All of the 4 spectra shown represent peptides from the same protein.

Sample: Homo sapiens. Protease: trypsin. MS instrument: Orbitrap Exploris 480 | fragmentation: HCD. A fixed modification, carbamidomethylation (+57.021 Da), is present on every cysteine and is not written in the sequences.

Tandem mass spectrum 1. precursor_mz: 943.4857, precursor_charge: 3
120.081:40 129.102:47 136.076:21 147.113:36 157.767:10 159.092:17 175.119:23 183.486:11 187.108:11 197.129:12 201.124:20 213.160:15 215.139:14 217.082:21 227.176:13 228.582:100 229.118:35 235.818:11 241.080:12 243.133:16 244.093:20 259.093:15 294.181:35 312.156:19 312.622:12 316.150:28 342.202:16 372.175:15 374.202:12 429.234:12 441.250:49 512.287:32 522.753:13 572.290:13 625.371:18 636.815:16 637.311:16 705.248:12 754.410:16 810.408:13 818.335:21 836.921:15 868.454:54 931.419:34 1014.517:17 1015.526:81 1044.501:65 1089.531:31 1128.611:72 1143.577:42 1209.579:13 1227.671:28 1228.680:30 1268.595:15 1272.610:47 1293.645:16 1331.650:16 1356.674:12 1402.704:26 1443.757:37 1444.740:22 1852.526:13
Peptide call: LKDCGEDLLVEISEVLFNELAFFK
Confidence: 99%
Fragment assignments:
ion	m/z
immonium F	120.081
y(1)-H2O	129.102
y(1)	147.113
IS internal	201.124
LV internal	213.160
EI-CO internal	215.139
SE internal	217.082
LL internal	227.176
DL internal	229.118
EI internal	243.133
NE internal	244.093
y(2)	294.181
SEV internal	316.150
DLL internal	342.202
VEIS internal	429.234
y(3)	441.250
y(4)	512.287
b(9)++	522.753
b(10)++	572.290
y(5)	625.371
b(11)++	636.815
b(11)++ iso1	637.311
y(6)	754.410
b(7)	818.335
y(7)	868.454
b(8)	931.419
y(8)	1015.526
b(9)	1044.501
y(9)	1128.611
b(10)	1143.577
y(10)	1227.671
y(10) iso1	1228.680
b(11)	1272.610
y(12)	1443.757

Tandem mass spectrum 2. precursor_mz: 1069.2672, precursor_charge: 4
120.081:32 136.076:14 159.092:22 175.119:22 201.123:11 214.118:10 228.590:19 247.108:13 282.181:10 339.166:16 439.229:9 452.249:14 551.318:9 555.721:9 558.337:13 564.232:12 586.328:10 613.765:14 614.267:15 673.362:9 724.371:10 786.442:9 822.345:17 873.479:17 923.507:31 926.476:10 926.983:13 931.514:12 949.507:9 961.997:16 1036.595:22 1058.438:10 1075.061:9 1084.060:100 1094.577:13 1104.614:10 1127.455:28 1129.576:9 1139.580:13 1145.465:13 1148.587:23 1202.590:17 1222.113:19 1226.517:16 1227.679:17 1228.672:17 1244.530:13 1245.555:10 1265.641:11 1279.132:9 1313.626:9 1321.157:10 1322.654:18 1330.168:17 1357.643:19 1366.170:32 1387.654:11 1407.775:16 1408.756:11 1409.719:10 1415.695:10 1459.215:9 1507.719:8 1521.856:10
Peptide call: ISEQNDADNASVLSVSSNFEPFATDDLGNTVIHLDQALAR
Confidence: 99%
Fragment assignments:
ion	m/z
immonium F	120.081
y(1)	175.119
b(2)	201.123
y(5)	558.337
y(6)	673.362
y(7)	786.442
y(8)	923.507
y(17)++	926.476
y(17)++ iso1	926.983
y(18)++	961.997
y(9)	1036.595
b(10)	1058.438
y(20)-H2O++	1075.061
y(20)++	1084.060
b(11)-H2O	1127.455
y(21)-H2O++	1139.580
b(11)	1145.465
y(21)++	1148.587
y(22)++	1222.113
b(12)-H2O	1226.517
b(12)	1244.530
y(23)++	1279.132
y(24)-H2O++	1313.626
y(24)++	1322.654
b(13)	1357.643
y(25)++	1366.170
y(39)+++	1387.654
y(13)	1407.775
y(26)++	1415.695
y(27)++	1459.215

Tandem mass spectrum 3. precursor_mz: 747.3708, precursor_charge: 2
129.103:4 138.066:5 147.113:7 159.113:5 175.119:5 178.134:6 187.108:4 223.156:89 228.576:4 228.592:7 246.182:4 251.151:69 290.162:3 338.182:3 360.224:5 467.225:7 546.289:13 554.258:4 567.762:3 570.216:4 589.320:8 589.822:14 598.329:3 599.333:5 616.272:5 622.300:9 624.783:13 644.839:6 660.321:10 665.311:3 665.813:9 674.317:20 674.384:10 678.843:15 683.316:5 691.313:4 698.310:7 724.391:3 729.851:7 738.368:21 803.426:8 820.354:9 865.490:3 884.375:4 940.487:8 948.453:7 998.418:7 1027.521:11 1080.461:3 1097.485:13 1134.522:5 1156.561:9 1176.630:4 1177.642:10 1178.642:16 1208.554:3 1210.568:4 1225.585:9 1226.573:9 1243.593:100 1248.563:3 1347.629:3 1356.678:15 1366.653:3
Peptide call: HISESHEKGENVK
Confidence: 99%
Fragment assignments:
ion	m/z
y(1)-H2O	129.103
y(1)	147.113
a(2)	223.156
y(2)	246.182
b(2)	251.151
b(3)	338.182
y(3)	360.224
b(4)	467.225
y(5)	546.289
b(5)	554.258
b(10)++	567.762
b(11)-NH3++	616.272
y(11)++	622.300
b(11)++	624.783
b(12)-H2O++	665.311
b(12)++	674.317
y(6)	674.384
y(12)++	678.843
b(6)	691.313
p-H2O++	738.368
y(7)	803.426
b(7)	820.354
y(8)	940.487
b(8)	948.453
y(9)	1027.521
b(10)	1134.522
y(10)	1156.561
y(11)-H2O	1225.585
y(11)-NH3	1226.573
y(11)	1243.593
b(11)	1248.563
b(12)	1347.629
y(12)	1356.678

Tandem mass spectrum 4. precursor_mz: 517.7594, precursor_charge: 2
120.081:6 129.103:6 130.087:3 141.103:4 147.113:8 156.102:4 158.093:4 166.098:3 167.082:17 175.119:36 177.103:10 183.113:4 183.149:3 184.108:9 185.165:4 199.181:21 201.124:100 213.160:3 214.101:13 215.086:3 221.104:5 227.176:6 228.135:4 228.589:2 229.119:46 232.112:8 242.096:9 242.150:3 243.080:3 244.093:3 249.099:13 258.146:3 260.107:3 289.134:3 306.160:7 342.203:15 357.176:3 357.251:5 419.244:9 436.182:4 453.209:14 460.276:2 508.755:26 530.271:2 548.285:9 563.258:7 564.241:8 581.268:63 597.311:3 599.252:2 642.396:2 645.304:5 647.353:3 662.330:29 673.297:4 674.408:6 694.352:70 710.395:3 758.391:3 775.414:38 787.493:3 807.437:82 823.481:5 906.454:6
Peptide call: QMLNELMR
Confidence: 99%
Fragment assignments:
ion	m/z
y(1)-NH3	158.093
y(1)	175.119
a(2)	232.112
b(2)-H2O	242.096
b(2)-NH3	243.080
b(2)	260.107
y(2)-NH3	289.134
y(2)	306.160
LNE internal	357.176
y(3)	419.244
p-H2O++	508.755
y(4)-H2O	530.271
y(4)	548.285
b(5)-NH3	599.252
y(5)-NH3	645.304
y(5)	662.330
y(6)-NH3	758.391
y(6)	775.414
y(7)	906.454

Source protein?
Pericentriolar material 1 protein (PCM1, Q15154).